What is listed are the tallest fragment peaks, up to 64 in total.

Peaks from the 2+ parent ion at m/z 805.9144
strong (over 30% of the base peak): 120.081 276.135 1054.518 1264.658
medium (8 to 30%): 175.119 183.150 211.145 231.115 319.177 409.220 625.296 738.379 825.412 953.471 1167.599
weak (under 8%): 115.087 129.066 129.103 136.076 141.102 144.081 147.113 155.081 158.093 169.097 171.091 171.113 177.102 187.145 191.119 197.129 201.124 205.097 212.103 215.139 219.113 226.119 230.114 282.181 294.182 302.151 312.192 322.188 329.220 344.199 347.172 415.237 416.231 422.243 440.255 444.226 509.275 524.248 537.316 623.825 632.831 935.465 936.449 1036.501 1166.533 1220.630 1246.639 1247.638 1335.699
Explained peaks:
ion	m/z
y1	175.12
y2	322.19
y3	409.22
y4	524.25
y5	625.30
y6	738.38
y7	825.41
y8	953.47
y9	1054.52
y10	1167.60
y11	1264.66
y11^2	632.83
y12	1335.70
b2	129.07
b3	276.14
b4	347.17
b5	444.23
y1-NH3	158.09
y8-H2O	935.47
y8-NH3	936.45
y9-H2O	1036.50
y11-H2O	1246.64
y11-NH3	1247.64
y11-H2O^2	623.83
a4	319.18
a5	416.23
int AP-CO	141.10
int AP	169.10
int GF-CO	177.10
int PL-CO	183.15
int LT-CO	187.15
int FA-CO	191.12
int LT-H2O	197.13
int SI	201.12
int GF	205.10
int PL	211.15
int TQ-H2O	212.10
int LT	215.14
int FA	219.11
int TQ	230.11
int APL	282.18
int PLT-H2O	294.18
int PLT	312.19
int PLTQ	440.26
imm F	120.08
Suggested sequence: AGFAPLTQSITDSFR (high, 99%)
PTMs: none; Elemental formula: C72H111N19O23; Theoretical neutral mass: 1609.8100 Da; Precursor error: +2.6 ppm; Intensity explained: 89%; Taxon: Nitrospira moscoviensis

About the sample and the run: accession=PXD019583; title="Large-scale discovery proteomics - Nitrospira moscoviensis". Sample organism: Nitrospira moscoviensis. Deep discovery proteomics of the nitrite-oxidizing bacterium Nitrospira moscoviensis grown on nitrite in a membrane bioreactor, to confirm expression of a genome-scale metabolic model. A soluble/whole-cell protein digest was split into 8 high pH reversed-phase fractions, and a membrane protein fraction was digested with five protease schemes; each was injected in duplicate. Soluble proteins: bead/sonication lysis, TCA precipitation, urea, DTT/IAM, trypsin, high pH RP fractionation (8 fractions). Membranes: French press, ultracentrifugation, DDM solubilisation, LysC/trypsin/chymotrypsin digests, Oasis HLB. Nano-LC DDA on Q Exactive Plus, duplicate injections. Recorded for this sample: strain: M-1; genome: NZ_CP011801.1; material: cells; medium: NOB mineral salts medium with nitrite; setting: membrane bioreactor, steady state; extract: membrane protein fraction (DDM solubilised). Enzymatic digestion was performed using trypsin.